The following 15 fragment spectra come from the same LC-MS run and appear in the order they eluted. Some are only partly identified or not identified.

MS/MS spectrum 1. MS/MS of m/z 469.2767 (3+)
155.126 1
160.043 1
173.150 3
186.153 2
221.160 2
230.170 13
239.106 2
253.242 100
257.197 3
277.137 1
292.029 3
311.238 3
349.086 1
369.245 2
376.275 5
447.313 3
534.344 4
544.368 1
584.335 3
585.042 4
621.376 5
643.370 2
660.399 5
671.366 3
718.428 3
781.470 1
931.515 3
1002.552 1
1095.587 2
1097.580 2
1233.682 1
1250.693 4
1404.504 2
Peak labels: [(376.28, "y1+"), (447.31, "y2+"), (534.34, "y3+"), (621.38, "y4+"), (718.43, "y5+"), (584.34, "b3-NH3+"), (671.37, "b4-NH3+"), (230.17, "tag ion")]
Assignment: [TMT6plex]-RTNSPSSAK[TMT6plex]
Assignment confidence: 90%
Also possible: none close
Monoisotopic mass: 1404.8091 Da
Backbone bonds with an ion: 5 of 8
Observed mass: 1404.808 Da

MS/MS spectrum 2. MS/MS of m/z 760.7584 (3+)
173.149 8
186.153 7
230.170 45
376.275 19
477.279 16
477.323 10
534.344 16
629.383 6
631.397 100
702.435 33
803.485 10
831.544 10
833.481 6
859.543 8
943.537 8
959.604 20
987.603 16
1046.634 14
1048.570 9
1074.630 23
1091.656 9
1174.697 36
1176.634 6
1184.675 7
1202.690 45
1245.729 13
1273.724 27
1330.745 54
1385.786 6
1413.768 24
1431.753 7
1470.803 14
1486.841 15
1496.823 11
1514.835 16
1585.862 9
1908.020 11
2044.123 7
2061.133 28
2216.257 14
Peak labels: [(376.28, "y1+"), (477.32, "y2+"), (534.34, "y3+"), (631.40, "y4+"), (702.44, "y5+"), (803.49, "y6+"), (859.54, "b4+"), (987.60, "b6+"), (1074.63, "b7+"), (1202.69, "b8+"), (1273.72, "b9+"), (1330.75, "b10+"), (943.54, "y8-CH4SO+"), (1184.68, "b8-H2O+"), (1514.84, "b12-CH4SO+"), (1585.86, "b13-CH4SO+"), (831.54, "a4+"), (959.60, "a6+"), (1046.63, "a7+"), (1174.70, "a8+"), (1245.73, "a9+"), (230.17, "tag ion")]
Assignment: [TMT6plex]-GTNK[TMT6plex]GASQAGM[Oxidation]TAPGTK[TMT6plex]
Assignment confidence: 99%
Also possible: none close
Monoisotopic mass: 2279.2512 Da
Backbone bonds with an ion: 12 of 16
Observed mass: 2279.253 Da

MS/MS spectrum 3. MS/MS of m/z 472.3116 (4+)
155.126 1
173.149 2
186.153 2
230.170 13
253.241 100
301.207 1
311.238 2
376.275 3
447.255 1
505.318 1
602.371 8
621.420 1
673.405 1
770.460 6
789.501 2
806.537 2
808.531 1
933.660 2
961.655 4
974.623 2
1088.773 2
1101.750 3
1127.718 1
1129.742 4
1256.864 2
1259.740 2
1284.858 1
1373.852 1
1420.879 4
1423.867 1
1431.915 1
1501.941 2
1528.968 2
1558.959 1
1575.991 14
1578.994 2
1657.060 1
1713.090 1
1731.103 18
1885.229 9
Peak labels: [(376.28, "y1+"), (505.32, "y2+"), (602.37, "y3+"), (673.41, "y4+"), (770.46, "y5+"), (1127.72, "y6+"), (301.21, "b1+"), (1284.86, "b6+"), (1256.86, "a6+"), (230.17, "tag ion")]
Assignment: [TMT6plex]-ATK[TMT6plex]K[TMT6plex]PAPEK[TMT6plex]
Assignment confidence: 90%
Also possible: none close
Monoisotopic mass: 1885.2172 Da
Backbone bonds with an ion: 7 of 8
Observed mass: 1885.217 Da

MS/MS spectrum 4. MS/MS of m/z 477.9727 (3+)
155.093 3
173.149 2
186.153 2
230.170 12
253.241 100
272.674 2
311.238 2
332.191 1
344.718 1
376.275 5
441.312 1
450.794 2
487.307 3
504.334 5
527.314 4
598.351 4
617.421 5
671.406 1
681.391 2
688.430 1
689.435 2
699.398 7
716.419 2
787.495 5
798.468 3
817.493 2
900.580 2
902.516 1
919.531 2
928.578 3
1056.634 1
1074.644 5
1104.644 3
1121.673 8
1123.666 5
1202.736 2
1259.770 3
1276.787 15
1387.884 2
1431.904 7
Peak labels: [(376.28, "y1+"), (504.33, "y2+"), (617.42, "y3+"), (272.67, "b3++"), (716.42, "b5+"), (928.58, "b7+"), (1056.63, "b8+"), (487.31, "y2-NH3+"), (527.31, "b3-NH3+"), (598.35, "b4-NH3+"), (699.40, "b5-NH3+"), (798.47, "b6-NH3+"), (688.43, "a5+"), (900.58, "a7+"), (1431.90, "prec+"), (230.17, "tag ion")]
Assignment: [TMT6plex]-ASRATVLQK[TMT6plex]
Assignment confidence: 99%
Also possible: none close
Monoisotopic mass: 1430.8975 Da
Backbone bonds with an ion: 5 of 8
Observed mass: 1430.896 Da

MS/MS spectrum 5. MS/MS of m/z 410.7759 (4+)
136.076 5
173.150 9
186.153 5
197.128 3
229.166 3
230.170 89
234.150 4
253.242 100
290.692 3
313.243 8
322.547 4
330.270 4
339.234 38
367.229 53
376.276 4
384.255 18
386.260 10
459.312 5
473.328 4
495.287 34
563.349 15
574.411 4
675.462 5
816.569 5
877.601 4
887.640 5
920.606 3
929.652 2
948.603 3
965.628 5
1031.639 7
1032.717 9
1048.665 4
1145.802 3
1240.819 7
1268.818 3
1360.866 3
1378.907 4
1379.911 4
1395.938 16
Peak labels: [(376.28, "y1+"), (367.23, "b1+"), (495.29, "b2+"), (965.63, "b4+"), (322.55, "b4+++"), (948.60, "b4-NH3+"), (339.23, "a1+"), (230.17, "tag ion")]
Assignment: [TMT6plex]-HQIK[TMT6plex]QAVK[TMT6plex] with an M+1 precursor
Assignment confidence: 45%
Also possible: [TMT6plex]-IPRDVK[TMT6plex]PK[TMT6plex], 20%
Observed mass: 1639.074 Da (M+1 peak)

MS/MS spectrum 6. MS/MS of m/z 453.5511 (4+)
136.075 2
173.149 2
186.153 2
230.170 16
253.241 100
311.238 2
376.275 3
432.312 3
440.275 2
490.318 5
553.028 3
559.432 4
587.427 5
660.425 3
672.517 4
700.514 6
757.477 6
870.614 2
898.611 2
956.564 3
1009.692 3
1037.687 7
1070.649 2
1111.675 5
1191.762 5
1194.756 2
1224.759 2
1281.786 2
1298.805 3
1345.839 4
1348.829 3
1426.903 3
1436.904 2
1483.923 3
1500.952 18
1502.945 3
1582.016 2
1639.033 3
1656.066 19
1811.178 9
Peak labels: [(376.28, "y1+"), (490.32, "y2+"), (660.43, "y4+"), (757.48, "y5+"), (1111.68, "y8+"), (1224.76, "y9+"), (587.43, "b1+"), (700.51, "b2+"), (898.61, "b4+"), (1037.69, "b5-NH3+"), (1191.76, "b7-NH3+"), (559.43, "a1+"), (672.52, "a2+"), (870.61, "a4+"), (1811.18, "prec+"), (230.17, "tag ion")]
Assignment: [TMT6plex]-K[TMT6plex]LPTRPGLNK[TMT6plex]
Assignment confidence: 99%
Also possible: none close
Monoisotopic mass: 1810.1761 Da
Backbone bonds with an ion: 7 of 9
Observed mass: 1810.175 Da

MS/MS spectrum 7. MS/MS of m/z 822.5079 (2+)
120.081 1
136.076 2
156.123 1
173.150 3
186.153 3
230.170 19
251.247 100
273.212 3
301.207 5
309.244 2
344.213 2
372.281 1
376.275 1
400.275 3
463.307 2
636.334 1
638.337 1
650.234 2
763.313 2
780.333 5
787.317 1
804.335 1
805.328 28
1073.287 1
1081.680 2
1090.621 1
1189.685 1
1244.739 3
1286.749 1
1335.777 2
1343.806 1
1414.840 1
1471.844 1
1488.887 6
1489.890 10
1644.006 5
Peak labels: [(376.28, "y1+"), (463.31, "y2+"), (1081.68, "y6+"), (1244.74, "y7+"), (1343.81, "y8+"), (301.21, "b1+"), (400.28, "b2+"), (273.21, "a1+"), (372.28, "a2+"), (1644.01, "prec+"), (120.08, "immonium F"), (136.08, "immonium Y"), (230.17, "tag ion")]
Assignment: [TMT6plex]-AVYGGFK[TMT6plex]SK[TMT6plex]
Assignment confidence: 85%
Also possible: none close
Monoisotopic mass: 1643.0015 Da
Backbone bonds with an ion: 5 of 8
Observed mass: 1643.001 Da

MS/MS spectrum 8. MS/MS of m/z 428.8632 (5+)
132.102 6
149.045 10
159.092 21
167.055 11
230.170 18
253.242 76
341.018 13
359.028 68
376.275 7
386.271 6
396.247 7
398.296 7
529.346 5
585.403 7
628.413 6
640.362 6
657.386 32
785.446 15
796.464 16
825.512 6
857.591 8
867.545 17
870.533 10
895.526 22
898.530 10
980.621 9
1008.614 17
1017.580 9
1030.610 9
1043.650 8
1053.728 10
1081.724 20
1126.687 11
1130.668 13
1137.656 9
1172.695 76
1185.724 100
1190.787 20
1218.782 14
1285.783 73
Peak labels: [(376.28, "y1+"), (386.27, "b1+"), (1081.72, "b6+"), (1218.78, "b7+"), (1053.73, "a6+"), (1190.79, "a7+"), (159.09, "immonium W"), (230.17, "tag ion")]
Assignment: [TMT6plex]-RVAAPK[TMT6plex]HWMLDK[TMT6plex] with an M+1 precursor
Assignment confidence: 35%
Also possible: none close
Observed mass: 2139.280 Da (M+1 peak)

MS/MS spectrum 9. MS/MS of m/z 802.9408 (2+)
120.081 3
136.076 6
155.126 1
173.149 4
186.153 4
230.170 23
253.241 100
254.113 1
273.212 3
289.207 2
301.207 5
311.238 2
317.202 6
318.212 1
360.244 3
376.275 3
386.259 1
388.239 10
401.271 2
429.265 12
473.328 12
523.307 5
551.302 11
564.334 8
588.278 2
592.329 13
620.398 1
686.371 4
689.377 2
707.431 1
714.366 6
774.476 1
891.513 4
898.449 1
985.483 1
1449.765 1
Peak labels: [(376.28, "y1+"), (473.33, "y2+"), (620.40, "y3+"), (707.43, "y4+"), (891.51, "y6+"), (317.20, "b1+"), (388.24, "b2+"), (551.30, "b3+"), (714.37, "b4+"), (898.45, "b6+"), (985.48, "b7+"), (289.21, "a1+"), (360.24, "a2+"), (523.31, "a3+"), (686.37, "a4+"), (120.08, "immonium F"), (136.08, "immonium Y"), (230.17, "tag ion")]
Assignment: [TMT6plex]-SAYYPSSFPK[TMT6plex]
Assignment confidence: 99%
Also possible: none close
Monoisotopic mass: 1603.8652 Da
Backbone bonds with an ion: 8 of 9
Observed mass: 1603.867 Da

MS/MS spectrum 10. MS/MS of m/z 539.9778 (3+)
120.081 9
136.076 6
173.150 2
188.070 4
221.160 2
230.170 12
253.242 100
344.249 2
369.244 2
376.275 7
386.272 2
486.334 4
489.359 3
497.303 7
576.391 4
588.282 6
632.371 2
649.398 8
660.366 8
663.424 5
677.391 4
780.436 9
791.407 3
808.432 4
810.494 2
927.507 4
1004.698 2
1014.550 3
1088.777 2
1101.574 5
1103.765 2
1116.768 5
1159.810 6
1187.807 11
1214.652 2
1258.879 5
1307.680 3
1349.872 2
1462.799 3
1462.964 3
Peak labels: [(376.28, "y1+"), (489.36, "y2+"), (576.39, "y3+"), (663.42, "y4+"), (810.49, "y5+"), (386.27, "b1+"), (677.39, "b3+"), (808.43, "b4+"), (1214.65, "y8-H2O+"), (497.30, "b2-NH3+"), (660.37, "b3-NH3+"), (791.41, "b4-NH3+"), (486.33, "a2+"), (649.40, "a3+"), (780.44, "a4+"), (120.08, "immonium F"), (136.08, "immonium Y"), (230.17, "tag ion")]
Assignment: [TMT6plex]-RQYMFSSLK[TMT6plex]
Assignment confidence: 99%
Also possible: none close
Monoisotopic mass: 1616.9114 Da
Backbone bonds with an ion: 7 of 8
Observed mass: 1616.912 Da

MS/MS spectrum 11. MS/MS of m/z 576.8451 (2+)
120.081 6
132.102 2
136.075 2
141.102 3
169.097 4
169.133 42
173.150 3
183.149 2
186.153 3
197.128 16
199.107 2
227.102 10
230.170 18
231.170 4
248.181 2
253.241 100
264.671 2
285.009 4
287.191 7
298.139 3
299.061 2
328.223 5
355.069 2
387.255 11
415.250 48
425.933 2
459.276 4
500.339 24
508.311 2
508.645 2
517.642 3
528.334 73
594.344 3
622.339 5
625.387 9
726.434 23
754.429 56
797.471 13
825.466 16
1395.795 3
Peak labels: [(132.10, "y1+"), (231.17, "y2+"), (328.22, "y3+"), (287.19, "b1+"), (415.25, "b2+"), (528.33, "b3+"), (625.39, "b4+"), (754.43, "b5+"), (825.47, "b6+"), (387.26, "a2+"), (500.34, "a3+"), (726.43, "a5+"), (797.47, "a6+"), (141.10, "int(AP-CO)"), (169.10, "int(AP)"), (169.13, "int(PV-CO)"), (197.13, "int(PV)"), (199.11, "int(PE-CO)"), (227.10, "int(PE)"), (298.14, "int(PEA)"), (230.17, "tag ion")]
Assignment: [TMT6plex]-GQLPEAPVI
Assignment confidence: 99%
Also possible: none close
Monoisotopic mass: 1151.6753 Da
Backbone bonds with an ion: 8 of 8
Observed mass: 1151.676 Da

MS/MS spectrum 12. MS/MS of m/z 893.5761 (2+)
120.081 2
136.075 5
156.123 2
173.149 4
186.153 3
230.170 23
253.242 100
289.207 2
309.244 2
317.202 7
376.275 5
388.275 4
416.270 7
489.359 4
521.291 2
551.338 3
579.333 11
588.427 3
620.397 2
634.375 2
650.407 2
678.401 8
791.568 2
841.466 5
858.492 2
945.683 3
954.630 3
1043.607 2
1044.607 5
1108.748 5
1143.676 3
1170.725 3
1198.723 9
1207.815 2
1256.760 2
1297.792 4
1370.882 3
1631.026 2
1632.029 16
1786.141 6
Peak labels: [(376.28, "y1+"), (489.36, "y2+"), (588.43, "y3+"), (945.68, "y4+"), (1108.75, "y5+"), (1207.82, "y6+"), (1370.88, "y7+"), (317.20, "b1+"), (416.27, "b2+"), (579.33, "b3+"), (678.40, "b4+"), (841.47, "b5+"), (1198.72, "b6+"), (1297.79, "b7+"), (289.21, "a1+"), (388.28, "a2+"), (551.34, "a3+"), (650.41, "a4+"), (1170.73, "a6+"), (1786.14, "prec+"), (620.40, "int(VYK[TMT6plex])"), (136.08, "immonium Y"), (230.17, "tag ion")]
Assignment: [TMT6plex]-SVYVYK[TMT6plex]VLK[TMT6plex]
Assignment confidence: 99%
Also possible: none close
Monoisotopic mass: 1785.1373 Da
Backbone bonds with an ion: 8 of 8
Observed mass: 1785.138 Da

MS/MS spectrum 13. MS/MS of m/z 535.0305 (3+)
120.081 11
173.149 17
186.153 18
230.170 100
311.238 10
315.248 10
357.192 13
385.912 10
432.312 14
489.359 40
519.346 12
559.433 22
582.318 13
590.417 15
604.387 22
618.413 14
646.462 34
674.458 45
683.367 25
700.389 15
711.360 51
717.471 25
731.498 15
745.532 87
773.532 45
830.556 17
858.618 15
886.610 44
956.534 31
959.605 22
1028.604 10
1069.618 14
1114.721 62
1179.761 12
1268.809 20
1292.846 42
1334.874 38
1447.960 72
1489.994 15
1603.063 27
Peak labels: [(489.36, "y2+"), (604.39, "y3+"), (717.47, "y4+"), (886.61, "b4+"), (1114.72, "b6+"), (559.43, "a1+"), (858.62, "a4+"), (230.17, "tag ion")]
Assignment: [TMT6plex]-K[TMT6plex]VLSLN[Deamidated]LK[TMT6plex]
Assignment confidence: 20%
Also possible: [TMT6plex]-K[TMT6plex]VSLVLEK[TMT6plex], 10%
Observed mass: 1602.070 Da

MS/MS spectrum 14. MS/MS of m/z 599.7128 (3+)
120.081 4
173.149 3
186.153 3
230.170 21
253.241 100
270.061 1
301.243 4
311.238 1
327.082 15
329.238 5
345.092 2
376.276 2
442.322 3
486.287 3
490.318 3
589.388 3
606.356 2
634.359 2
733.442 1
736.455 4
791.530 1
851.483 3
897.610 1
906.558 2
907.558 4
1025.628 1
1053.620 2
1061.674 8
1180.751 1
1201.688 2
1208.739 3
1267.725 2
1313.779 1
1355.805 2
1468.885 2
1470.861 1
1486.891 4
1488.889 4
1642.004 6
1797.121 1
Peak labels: [(376.28, "y1+"), (490.32, "y2+"), (736.46, "y4+"), (851.48, "y5+"), (1355.81, "y7+"), (1468.89, "y8+"), (329.24, "b1+"), (442.32, "b2+"), (589.39, "b3+"), (1061.67, "b5+"), (1208.74, "b6+"), (301.24, "a1+"), (1180.75, "a6+"), (1797.12, "prec+"), (120.08, "immonium F"), (230.17, "tag ion")]
Assignment: [TMT6plex]-VIFK[TMT6plex]DFVNK[TMT6plex]
Assignment confidence: 99%
Also possible: none close
Monoisotopic mass: 1796.1169 Da
Backbone bonds with an ion: 8 of 8
Observed mass: 1796.117 Da

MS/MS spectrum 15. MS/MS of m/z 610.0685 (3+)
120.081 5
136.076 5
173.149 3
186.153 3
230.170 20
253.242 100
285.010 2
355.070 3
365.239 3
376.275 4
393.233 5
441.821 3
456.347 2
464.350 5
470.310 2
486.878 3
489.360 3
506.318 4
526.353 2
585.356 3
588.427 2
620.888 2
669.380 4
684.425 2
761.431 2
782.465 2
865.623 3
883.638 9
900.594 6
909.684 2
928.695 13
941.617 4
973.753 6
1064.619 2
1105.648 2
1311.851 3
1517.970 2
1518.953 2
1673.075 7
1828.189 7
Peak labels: [(376.28, "y1+"), (489.36, "y2+"), (588.43, "y3+"), (393.23, "b1+"), (506.32, "b2+"), (669.38, "b3+"), (782.47, "b4+"), (620.89, "b6++"), (365.24, "a1+"), (1828.19, "prec+"), (136.08, "immonium Y"), (230.17, "tag ion")]
Assignment: [TMT6plex]-YLYITK[TMT6plex]VLK[TMT6plex]
Assignment confidence: 90%
Also possible: none close
Monoisotopic mass: 1827.1842 Da
Backbone bonds with an ion: 7 of 8
Observed mass: 1827.184 Da

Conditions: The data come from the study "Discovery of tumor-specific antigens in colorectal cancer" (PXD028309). Sample from Homo sapiens. The study searches for MHC class I-presented tumor-specific antigens in colorectal cancer using a proteogenomic approach with personalized RNA-seq databases. Immunopeptidomes were profiled from colorectal cancer cell lines (four TMT-multiplexed technical replicates per line) and from patient tumors with matched normal adjacent tissue multiplexed in one run per patient. Recorded for this sample: material: colon tissue (tumor and matched normal adjacent tissue); clinical group: colorectal cancer patient; extract: MHC class I immunoprecipitation (W6/32); tmt channels: normal adjacent tissue (126) and tumor (127N). The digest was prepared with trypsin. Measurements were performed with Orbitrap Exploris 480 as the instrument.